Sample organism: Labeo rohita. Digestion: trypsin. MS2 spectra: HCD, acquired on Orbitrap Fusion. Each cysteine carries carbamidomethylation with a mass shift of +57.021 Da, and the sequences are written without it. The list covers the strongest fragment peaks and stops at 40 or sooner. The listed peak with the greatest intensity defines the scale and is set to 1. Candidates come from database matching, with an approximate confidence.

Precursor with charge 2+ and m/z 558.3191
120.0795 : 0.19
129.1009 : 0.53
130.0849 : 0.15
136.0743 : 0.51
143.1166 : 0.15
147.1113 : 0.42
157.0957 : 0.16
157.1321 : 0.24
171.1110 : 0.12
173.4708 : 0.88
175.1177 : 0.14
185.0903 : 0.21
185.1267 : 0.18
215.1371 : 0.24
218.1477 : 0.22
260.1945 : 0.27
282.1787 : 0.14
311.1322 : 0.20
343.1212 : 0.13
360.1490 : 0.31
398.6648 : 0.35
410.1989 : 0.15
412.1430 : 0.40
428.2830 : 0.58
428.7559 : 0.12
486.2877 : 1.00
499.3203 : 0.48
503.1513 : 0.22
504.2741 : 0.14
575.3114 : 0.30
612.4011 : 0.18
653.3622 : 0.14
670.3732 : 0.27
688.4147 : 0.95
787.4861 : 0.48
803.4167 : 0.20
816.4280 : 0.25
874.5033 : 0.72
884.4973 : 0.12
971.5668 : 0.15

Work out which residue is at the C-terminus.
Lysine, symbol K.

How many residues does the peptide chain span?
A total of 11 residues.

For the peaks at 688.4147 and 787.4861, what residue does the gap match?
The residue matching the gap of 99.0714 is valine (V), residue mass 99.0684.

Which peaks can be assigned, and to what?
mz,ion
129.1009,y1-H2O
130.0849,y1-NH3
147.1113,y1
260.1945,y2
311.1322,b4-H2O
410.1989,b5-H2O
428.7559,y8-H2O++
486.2877,y9++
688.4147,y6
787.4861,y7
971.5668,y9

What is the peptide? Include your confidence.
SGPSVSDLILK
Confidence: near certain